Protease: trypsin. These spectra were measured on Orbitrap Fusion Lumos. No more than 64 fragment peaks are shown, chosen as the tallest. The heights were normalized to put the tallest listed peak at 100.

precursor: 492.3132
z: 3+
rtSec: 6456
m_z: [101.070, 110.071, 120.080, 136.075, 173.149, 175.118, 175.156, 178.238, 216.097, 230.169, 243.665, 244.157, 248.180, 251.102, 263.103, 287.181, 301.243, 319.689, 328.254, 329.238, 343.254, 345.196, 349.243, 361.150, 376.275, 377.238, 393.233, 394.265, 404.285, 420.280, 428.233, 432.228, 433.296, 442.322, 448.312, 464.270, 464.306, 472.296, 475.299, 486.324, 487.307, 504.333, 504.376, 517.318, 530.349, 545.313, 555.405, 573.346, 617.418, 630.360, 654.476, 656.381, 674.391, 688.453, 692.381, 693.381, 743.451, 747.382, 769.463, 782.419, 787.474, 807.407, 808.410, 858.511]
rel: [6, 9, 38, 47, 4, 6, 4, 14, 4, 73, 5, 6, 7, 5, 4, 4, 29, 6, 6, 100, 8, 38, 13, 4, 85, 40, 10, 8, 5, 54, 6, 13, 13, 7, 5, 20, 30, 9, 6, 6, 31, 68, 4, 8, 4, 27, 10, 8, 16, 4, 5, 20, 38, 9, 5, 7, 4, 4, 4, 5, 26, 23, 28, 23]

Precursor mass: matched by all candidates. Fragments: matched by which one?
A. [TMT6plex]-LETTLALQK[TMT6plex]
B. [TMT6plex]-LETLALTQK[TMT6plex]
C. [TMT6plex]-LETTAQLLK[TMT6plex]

Best fit: A
How many b and y ions match? 10 for A, 5 for B and 5 for C.

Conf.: 0.99
Peaks accounted for: {"imm(Q)": 101.070, "cleaved tag": 230.169, "y2-NH3++": 244.157, "b1+": 343.254, "y1+": 376.275, "b2+": 472.296, "y2-H2O+": 486.324, "y2-NH3+": 487.307, "y2+": 504.333, "b3+": 573.346, "y3+": 617.418, "b4-H2O+": 656.381, "b4+": 674.391, "y4+": 688.453, "b5-H2O+": 769.463, "b5+": 787.474, "b6+": 858.511}